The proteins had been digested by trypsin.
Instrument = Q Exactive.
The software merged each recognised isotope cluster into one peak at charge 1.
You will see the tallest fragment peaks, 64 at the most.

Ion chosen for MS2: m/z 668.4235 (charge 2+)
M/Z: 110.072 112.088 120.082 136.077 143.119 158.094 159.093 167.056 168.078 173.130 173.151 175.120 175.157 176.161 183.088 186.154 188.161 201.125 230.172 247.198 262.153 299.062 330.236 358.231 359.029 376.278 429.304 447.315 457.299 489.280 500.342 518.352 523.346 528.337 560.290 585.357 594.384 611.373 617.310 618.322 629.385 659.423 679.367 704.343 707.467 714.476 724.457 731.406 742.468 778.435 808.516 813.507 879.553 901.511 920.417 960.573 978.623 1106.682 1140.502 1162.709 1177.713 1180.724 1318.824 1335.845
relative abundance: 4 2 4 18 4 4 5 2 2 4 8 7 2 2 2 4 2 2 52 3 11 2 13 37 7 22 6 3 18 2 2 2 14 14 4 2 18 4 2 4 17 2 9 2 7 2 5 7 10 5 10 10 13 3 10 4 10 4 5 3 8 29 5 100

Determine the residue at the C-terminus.
K, lysine.

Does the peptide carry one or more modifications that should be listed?
Yes; a TMT 6/10/11-plex tag on the N-terminus and a TMT 6/10/11-plex tag on K8.

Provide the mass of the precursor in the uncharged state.
A neutral mass of 1334.832 Da follows from (m/z − 1.00728) × 2.

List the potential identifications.
[TMT6plex]-QVATIAFK[TMT6plex] (99%)

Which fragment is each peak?
376.278,y(1)
523.346,y(2)
594.384,y(3)
707.467,y(4)
808.516,y(5)
879.553,y(6)
978.623,y(7)
358.231,b(1)
457.299,b(2)
528.337,b(3)
629.385,b(4)
742.468,b(5)
813.507,b(6)
960.573,b(7)
611.373,b(4)-H2O
724.457,b(5)-H2O
330.236,a(1)
429.304,a(2)
500.342,a(3)
714.476,a(5)
659.423,precursor-H2O²⁺
1335.845,precursor
120.082,immonium F
230.172,cleaved tag

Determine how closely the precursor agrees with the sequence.
The computed m/z is 668.4237; the error is therefore -0.2 ppm.

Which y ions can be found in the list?
y1, y2, y3, y4, y5, y6 and y7.

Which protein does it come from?
CREA signal peptide protein (H16_B1237, Q0K1U7), residues 87 to 94.